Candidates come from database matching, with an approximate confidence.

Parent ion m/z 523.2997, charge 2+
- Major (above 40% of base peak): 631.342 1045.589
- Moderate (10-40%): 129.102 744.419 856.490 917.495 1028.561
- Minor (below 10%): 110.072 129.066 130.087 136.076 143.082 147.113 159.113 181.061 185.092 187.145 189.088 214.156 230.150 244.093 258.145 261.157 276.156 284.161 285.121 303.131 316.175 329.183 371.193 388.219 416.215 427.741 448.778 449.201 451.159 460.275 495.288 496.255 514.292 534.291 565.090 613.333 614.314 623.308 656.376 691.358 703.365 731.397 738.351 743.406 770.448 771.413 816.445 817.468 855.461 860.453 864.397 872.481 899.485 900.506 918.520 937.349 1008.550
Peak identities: 129.102 [y1-H2O] | 130.087 [y1-NH3] | 147.113 [y1] | 230.150 [b2] | 258.145 [y2-H2O] | 276.156 [y2] | 329.183 [b6++] | 460.275 [y4] | 514.292 [parent-H2O++] | 703.365 [y6] | 770.448 [b7] | 816.445 [y7] | 899.485 [b8] | 917.495 [y8] | 1045.589 [parent]
Proposed sequence: KTLNEAIEK 0.90
Modified residues: none
Chemical formula: C45H80N12O16
Calculated monoisotopic mass: 1044.5815 Da
Cleavages seen: 7 of 8
Taxon: Homo sapiens
Observed mass: 1044.585 Da
Order not fixed by the main ion series: N4-E5

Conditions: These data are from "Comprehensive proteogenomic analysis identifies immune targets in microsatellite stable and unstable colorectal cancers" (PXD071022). Organism(s): Homo sapiens. Sample details: material: primary tumor tissue (colon); clinical group: colorectal adenocarcinoma; extract: HLA class I peptides (W6/32 immunoprecipitation). No digest: the peptides were measured without adding a protease. Which instrument? Orbitrap Ascend.